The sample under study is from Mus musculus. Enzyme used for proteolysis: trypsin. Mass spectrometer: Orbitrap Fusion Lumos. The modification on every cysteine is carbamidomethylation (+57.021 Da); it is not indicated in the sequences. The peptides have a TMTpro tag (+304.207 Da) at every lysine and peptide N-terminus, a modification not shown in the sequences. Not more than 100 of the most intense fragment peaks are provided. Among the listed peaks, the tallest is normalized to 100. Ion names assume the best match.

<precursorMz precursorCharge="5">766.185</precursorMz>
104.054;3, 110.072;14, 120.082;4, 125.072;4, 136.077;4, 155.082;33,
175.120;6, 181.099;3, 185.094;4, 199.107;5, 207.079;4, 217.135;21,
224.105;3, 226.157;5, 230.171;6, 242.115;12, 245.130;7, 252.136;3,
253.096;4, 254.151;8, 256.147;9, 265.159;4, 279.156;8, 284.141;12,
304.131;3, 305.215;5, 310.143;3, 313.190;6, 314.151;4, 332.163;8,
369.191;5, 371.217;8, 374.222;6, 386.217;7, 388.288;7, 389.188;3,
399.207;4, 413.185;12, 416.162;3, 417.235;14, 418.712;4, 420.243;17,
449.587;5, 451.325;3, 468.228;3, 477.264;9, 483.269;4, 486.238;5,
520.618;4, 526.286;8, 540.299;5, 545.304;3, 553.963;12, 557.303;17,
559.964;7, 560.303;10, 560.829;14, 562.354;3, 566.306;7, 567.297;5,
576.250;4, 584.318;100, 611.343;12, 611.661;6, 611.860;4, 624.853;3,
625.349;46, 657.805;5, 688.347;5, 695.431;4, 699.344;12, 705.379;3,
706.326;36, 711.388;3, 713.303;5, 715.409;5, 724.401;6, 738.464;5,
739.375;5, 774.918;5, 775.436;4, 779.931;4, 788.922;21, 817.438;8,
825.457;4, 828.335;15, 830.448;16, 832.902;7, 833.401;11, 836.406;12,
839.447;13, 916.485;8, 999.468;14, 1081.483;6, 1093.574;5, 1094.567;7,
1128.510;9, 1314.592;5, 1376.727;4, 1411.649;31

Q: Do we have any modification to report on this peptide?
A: No, none.

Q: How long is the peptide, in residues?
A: 28 amino acid residues.

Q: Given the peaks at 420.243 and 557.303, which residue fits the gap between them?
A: Between the peaks lies a gap of 137.060, matching histidine (H), for which the residue mass is 137.059.

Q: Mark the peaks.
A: 104.054 = imm M, 110.072 = imm H, 120.082 = imm F, 136.077 = imm Y, 155.082 = PG internal, 175.120 = y1, 181.099 = PT-18 internal, 185.094 = SP internal, 199.107 = PT internal, 217.135 = PF-28 internal, 224.105 = SPG-18 internal, 242.115 = SPG internal, 245.130 = PF internal, 252.136 = PGP internal, 253.096 = HD internal, 254.151 = PGV internal, 256.147 = PW-28 internal, 279.156 = b2^2, 284.141 = PW internal, 305.215 = cleaved tag, 314.151 = PFS-18 internal, 332.163 = PFS internal, 369.191 = y3-17, 374.222 = b4^3, 386.217 = y3, 399.207 = PGPF internal, 413.185 = PWE internal, 416.162 = YHD internal, 417.235 = b5^3, 420.243 = b1, 449.587 = b6^3, 483.269 = b7^3, 486.238 = PGPFS internal, 526.286 = b8^3, 557.303 = b2, 559.964 = b9^3, 560.303 = b9^3 13C, 560.829 = b4^2, 562.354 = KE internal, 566.306 = y5-18, 567.297 = y5-17, 576.250 = PWEY internal, 584.318 = y5, 625.349 = b5^2, 657.805 = y10^2, 688.347 = b3, 699.344 = y6, 706.326 = y11^2, 713.303 = PWEYH internal, 724.401 = b7^2, 788.922 = b8^2, 828.335 = PWEYHD internal, 830.448 = b9-18^2, 832.902 = y14^2, 833.401 = y14^2 13C, 836.406 = y7, 839.447 = b9^2, 916.485 = b11^2, 999.468 = y8, 1128.510 = y9, 1314.592 = y10, 1411.649 = y11

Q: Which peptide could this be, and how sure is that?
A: DHMKEPTETPGPFSPGVPWEYHDPTPNR, confident, 99%

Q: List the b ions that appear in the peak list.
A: b1, b2, b3, b4, b5, b6, b7, b8, b9 and b11.